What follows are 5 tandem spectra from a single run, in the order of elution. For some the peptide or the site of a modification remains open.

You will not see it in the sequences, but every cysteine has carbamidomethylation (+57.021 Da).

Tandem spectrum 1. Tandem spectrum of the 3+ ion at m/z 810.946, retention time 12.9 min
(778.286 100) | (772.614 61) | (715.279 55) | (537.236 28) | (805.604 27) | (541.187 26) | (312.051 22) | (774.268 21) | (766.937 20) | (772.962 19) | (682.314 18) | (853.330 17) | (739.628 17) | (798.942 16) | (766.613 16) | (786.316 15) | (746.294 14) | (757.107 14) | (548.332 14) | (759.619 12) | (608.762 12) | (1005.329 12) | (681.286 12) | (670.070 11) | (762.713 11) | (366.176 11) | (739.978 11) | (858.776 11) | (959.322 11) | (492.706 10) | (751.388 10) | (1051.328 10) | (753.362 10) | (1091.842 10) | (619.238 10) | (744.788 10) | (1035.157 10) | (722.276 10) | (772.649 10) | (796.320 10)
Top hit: HLDGEEDGS(ph)SDQS(ph)QASGTT(ph)GGR
Match probability: 15%
Close rivals: HLDGEEDGS(ph)SDQS(ph)QASGT(ph)TGGR, probability 15%; HLDGEEDGSS(ph)DQS(ph)QASGTT(ph)GGR, probability 15%; HLDGEEDGSS(ph)DQS(ph)QASGT(ph)TGGR, probability 15%
The peaks do not settle the modification site.
Measured neutral mass: 2429.816 Da
Peak labels, taking the likeliest candidate: 366.176 b3, 541.187 y10(2+), 681.286 b6, 715.279 y7, 774.268 b14-H3PO4(2+), 778.286 prec-H3PO4(3+), 786.316 y8, 796.320 b7, 853.330 b8, 858.776 b15(2+), 1091.842 b20-NH3(2+)

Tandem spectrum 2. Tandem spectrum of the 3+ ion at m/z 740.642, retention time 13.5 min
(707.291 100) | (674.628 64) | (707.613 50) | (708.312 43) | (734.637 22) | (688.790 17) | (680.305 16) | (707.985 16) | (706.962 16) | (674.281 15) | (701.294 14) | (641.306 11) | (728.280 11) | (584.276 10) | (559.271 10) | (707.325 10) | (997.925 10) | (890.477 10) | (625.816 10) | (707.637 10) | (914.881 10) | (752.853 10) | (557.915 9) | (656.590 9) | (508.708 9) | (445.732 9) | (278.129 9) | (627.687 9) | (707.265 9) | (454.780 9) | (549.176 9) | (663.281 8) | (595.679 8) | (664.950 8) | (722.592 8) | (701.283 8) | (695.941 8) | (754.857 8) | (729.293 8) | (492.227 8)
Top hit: unassigned
Measured neutral mass: 2218.904 Da

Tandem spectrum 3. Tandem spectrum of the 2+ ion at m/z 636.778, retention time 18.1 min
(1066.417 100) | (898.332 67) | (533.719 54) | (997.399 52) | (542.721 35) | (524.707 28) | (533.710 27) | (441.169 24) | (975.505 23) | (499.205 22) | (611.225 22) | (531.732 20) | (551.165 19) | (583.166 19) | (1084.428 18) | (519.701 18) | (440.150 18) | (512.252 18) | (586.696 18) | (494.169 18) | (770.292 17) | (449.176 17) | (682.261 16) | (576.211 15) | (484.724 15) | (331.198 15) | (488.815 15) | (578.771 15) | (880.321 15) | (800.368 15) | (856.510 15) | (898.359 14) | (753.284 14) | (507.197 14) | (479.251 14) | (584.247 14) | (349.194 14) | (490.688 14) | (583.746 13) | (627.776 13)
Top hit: KGSS(ph)GNASEVSVA
Match probability: 50%
Close rivals: KGS(ph)SGNASEVSVA, probability 45%
The peaks do not settle the modification site.
Taxon: Homo sapiens
Measured neutral mass: 1271.541 Da
Peak labels, taking the likeliest candidate: 440.150 b4, 490.688 b10-NH3(2+), 499.205 b10(2+), 533.710 b11-H2O(2+), 542.721 b11(2+), 583.746 b12-NH3(2+), 584.247 b12-NH3(2+) isotope, 611.225 b6, 627.776 prec-H2O(2+), 682.261 b7, 800.368 b9-H3PO4, 880.321 b9-H2O, 898.332 b9, 997.399 b10, 1066.417 b11-H2O, 1084.428 b11

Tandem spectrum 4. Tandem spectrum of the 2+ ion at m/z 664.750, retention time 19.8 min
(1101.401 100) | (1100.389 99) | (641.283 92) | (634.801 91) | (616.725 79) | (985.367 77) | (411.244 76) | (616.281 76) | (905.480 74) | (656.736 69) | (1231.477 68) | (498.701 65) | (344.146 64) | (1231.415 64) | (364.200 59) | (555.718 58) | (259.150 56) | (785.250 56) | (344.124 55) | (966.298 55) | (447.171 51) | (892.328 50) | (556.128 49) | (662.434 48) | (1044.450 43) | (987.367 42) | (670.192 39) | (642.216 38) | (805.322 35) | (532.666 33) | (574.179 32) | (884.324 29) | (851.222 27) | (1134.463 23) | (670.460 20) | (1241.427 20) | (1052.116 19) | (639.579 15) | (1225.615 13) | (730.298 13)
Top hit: PMDTY(ph)YDSTR
Match probability: 98%
Mods: phosphorylation on Y5
Taxon: Homo sapiens
Measured neutral mass: 1327.485 Da
Peak labels: 344.124 b3, 641.283 y5, 670.192 b5-H2O, 884.324 y6, 966.298 b7, 985.367 y7, 1100.389 y8, 1101.401 y8 isotope, 1231.415 y9

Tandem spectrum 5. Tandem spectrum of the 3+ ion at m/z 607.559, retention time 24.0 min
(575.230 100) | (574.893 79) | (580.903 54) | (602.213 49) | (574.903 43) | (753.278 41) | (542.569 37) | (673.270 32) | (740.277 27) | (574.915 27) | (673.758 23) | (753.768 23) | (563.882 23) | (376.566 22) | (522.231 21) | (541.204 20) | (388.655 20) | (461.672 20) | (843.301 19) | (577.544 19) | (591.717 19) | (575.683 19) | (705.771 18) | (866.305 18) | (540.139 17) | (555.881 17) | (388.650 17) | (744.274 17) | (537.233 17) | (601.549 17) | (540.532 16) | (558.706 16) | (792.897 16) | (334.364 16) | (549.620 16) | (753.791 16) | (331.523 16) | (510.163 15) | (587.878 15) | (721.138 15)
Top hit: SRS(ph)PMHY(ph)MY(ph)RPR
Match probability: 45%
Measured neutral mass: 1819.655 Da
Peak labels: 388.650 b6(2+), 510.163 b7(2+), 574.893 prec-H3PO4(3+), 575.230 prec-H3PO4(3+) isotope, 575.683 b8(2+), 591.717 y7(2+), 601.549 prec-H2O(3+), 705.771 y9(2+), 740.277 y10-H3PO4(2+)

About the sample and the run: Sample species: Homo sapiens. Recorded for this sample: strain: HEK293T; material: cell lysate; extract: TiO2 phosphopeptide enrichment. The digesting enzyme was trypsin.